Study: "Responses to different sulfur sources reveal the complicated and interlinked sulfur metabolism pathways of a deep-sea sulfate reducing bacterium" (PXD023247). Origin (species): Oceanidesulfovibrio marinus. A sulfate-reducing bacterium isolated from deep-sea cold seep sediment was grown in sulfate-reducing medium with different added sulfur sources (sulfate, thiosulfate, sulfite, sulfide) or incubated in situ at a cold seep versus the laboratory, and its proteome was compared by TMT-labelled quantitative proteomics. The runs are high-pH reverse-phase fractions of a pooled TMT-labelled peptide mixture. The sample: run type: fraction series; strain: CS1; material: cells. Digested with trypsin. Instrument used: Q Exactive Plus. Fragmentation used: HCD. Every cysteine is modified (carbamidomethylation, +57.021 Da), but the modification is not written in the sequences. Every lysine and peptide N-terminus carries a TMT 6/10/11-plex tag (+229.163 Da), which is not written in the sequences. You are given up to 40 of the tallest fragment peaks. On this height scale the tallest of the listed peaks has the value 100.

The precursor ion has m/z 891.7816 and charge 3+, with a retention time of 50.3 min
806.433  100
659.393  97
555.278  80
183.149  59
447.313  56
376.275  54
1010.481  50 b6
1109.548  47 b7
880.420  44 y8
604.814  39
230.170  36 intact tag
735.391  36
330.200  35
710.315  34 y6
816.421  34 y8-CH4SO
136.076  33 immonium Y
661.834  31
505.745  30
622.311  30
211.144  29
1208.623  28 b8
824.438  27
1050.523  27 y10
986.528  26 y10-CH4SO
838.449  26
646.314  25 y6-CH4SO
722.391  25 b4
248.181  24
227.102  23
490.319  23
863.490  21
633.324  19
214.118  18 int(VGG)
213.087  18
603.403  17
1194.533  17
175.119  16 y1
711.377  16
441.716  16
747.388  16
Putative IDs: {"LTYDCQVVGGVAMGIGLGTTEM[+15.9949]R": 0.90}
PTMs: oxidation on M22
Monoisotopic mass: 2672.3175 Da
Explained intensity: 32%
Backbone bonds with an ion: 8 of 22
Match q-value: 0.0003
Neutral mass: 2672.323 Da